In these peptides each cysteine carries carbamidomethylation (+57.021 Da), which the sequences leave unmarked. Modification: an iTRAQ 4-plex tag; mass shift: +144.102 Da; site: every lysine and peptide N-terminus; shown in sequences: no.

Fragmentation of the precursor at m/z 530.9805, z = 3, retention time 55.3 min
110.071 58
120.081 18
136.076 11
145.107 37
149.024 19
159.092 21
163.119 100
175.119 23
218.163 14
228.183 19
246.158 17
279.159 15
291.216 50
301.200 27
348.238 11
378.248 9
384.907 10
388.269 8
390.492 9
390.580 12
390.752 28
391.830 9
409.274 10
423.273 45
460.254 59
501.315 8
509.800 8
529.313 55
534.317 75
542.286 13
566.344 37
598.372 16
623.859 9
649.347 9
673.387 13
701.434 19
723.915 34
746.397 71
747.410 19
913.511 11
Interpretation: TVDLKPDWGK (secure)
Chemical formula: C65[13C]9H119N16[15N]3O19 | Theoretical neutral mass: 1589.9143 Da | Cleavages seen: 9 of 9 | Measured neutral mass: 1589.920 Da | Residues whose order the peaks leave open: none
Assignments:
159.092 immonium W
218.163 a1
246.158 b1
291.216 y1
348.238 y2
423.273 b5(2+)
460.254 b3
501.315 int(DLK)
509.800 y6(2+)
529.313 b7(2+)
534.317 y3
566.344 y7(2+)
598.372 int(DLKP)
623.859 y8(2+)
649.347 y4
673.387 y9(2+)
746.397 y5

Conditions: The sample under study is from Homo sapiens. Sample details: strain: HCT116; material: cells; health: colorectal cancer; itraq mix: metastatic clone (116, 117) vs non-metastatic parent clone (114, 115). Digestion was done with trypsin. Data acquired on LTQ Orbitrap Velos.